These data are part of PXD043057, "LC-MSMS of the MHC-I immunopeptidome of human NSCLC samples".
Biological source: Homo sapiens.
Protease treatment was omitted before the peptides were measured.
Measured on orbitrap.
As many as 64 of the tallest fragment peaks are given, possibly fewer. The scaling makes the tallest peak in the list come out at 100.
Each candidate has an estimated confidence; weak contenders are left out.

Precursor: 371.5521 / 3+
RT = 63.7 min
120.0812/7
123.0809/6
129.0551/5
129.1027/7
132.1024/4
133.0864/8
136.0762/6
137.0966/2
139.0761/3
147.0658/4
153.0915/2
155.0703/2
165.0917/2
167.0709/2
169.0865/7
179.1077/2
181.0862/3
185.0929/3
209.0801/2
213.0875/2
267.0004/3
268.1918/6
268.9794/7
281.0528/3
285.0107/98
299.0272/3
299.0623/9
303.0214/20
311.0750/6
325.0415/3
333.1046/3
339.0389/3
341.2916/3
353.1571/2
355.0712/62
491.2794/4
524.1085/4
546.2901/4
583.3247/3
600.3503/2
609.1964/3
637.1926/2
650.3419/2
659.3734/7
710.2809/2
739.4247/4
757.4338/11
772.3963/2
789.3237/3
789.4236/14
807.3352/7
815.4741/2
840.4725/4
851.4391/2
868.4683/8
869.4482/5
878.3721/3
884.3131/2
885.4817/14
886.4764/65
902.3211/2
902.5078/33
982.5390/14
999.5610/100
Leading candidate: LPSRLEREL
Chance of being right: 99%
Molecular formula: C48H85N15O15
Mass error: -0.4 ppm
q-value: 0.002
Source protein: Actin-related protein 2 (ACTR2, P61160)
Protein positions: 313-321
Fragment annotation:
* 132.1024 = y1
* 491.2794 = b8++
* 546.2901 = y4
* 583.3247 = internal PSRLE
* 659.3734 = y5
* 739.4247 = internal PSRLER
* 815.4741 = y6
* 885.4817 = y7-NH3
* 902.5078 = y7
* 982.5390 = y8-NH3
* 999.5610 = y8